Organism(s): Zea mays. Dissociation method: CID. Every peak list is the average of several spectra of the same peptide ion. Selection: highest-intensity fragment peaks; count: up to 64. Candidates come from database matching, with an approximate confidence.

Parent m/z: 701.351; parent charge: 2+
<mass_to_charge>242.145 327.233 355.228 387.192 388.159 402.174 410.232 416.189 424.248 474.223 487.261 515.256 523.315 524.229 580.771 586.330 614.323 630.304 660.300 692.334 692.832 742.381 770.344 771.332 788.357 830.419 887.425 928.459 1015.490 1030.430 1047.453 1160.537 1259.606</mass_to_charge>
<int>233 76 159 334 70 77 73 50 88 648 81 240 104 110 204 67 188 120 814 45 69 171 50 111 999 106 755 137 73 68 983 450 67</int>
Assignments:
387.192: y3
474.223: y4
660.300: y5
788.357: y6
887.425: y7
1047.453: y8
524.229: y8^2
1160.537: y9
580.771: y9^2
1259.606: y10
630.304: y10^2
242.145: b3
355.228: b4
515.256: b5
614.323: b6
742.381: b7
928.459: b8
1015.490: b9
770.344: y6-18
771.332: y6-17
1030.430: y8-17
327.233: a4
487.261: a5
586.330: a6
692.334: precursor-18^2
692.832: precursor-17^2
388.159: int C(+57.02)VQ
402.174: int QWS
Hits: {"AAVLC(+57.02)VQWSPDR": "99%"}
Molecular formula: C61H96N18O18S
Monoisotopic mass: 1400.6871 Da
Share of listed intensity explained: 95%
Cleavages seen: 8 of 11
Residues the ladder does not order: P10-R12